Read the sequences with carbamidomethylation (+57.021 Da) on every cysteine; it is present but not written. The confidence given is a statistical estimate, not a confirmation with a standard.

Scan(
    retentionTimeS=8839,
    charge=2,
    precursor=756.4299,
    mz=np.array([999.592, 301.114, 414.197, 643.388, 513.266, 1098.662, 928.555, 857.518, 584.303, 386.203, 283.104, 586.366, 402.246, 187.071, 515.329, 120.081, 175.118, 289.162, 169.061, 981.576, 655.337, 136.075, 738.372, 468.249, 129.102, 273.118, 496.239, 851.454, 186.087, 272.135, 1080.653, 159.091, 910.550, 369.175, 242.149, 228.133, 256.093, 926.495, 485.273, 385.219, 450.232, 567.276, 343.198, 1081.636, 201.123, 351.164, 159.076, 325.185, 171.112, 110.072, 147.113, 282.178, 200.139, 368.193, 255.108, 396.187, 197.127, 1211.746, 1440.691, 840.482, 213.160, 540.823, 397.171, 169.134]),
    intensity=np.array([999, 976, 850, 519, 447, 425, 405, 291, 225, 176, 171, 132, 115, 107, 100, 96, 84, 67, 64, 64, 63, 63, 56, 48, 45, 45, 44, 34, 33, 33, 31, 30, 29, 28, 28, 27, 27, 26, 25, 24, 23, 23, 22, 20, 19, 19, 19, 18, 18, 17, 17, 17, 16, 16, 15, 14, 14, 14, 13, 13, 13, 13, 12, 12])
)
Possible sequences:
- [Formyl]-SANLVAATLGAILNR (0.70)
- S[Formyl]ANLVAATLGAILNR (0.15)
The doubt is over which residue is modified.
Protein: Hexokinase-1 (Hk1, P17710)
Position in protein: 438-452
What each peak is, assuming the first: 159.076 is a2, 169.061 is b2-H2O, 171.112 is int. VA, 175.118 is y1, 186.087 is int. AN, 187.071 is b2, 200.139 is int. NL-CO, 213.160 is int. LV, 228.133 is int. NL, 242.149 is int. VAA, 272.135 is y2-NH3, 273.118 is a3, 283.104 is b3-H2O, 289.162 is y2, 301.114 is b3, 343.198 is int. VAAT, 385.219 is y3-NH3, 386.203 is a4, 396.187 is b4-H2O, 397.171 is b4-NH3, 402.246 is y3, 414.197 is b4, 485.273 is a5, 496.239 is b5-NH3, 513.266 is b5, 515.329 is y4, 567.276 is b6-NH3, 584.303 is b6, 586.366 is y5, 643.388 is y6, 655.337 is b7, 738.372 is b8-H2O, 851.454 is b9-H2O, 857.518 is y8, 910.550 is y9-H2O, 926.495 is b10, 928.555 is y9, 981.576 is y10-H2O, 999.592 is y10, 1080.653 is y11-H2O, 1081.636 is y11-NH3, 1098.662 is y11, 1211.746 is y12

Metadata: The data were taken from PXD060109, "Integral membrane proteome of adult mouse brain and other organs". The sample derives from Mus musculus. Sample details: genotype: wild type; material: spleen; extract: integral membrane fraction (carbonate-extracted); time: adult. Proteins were proteolysed with trypsin.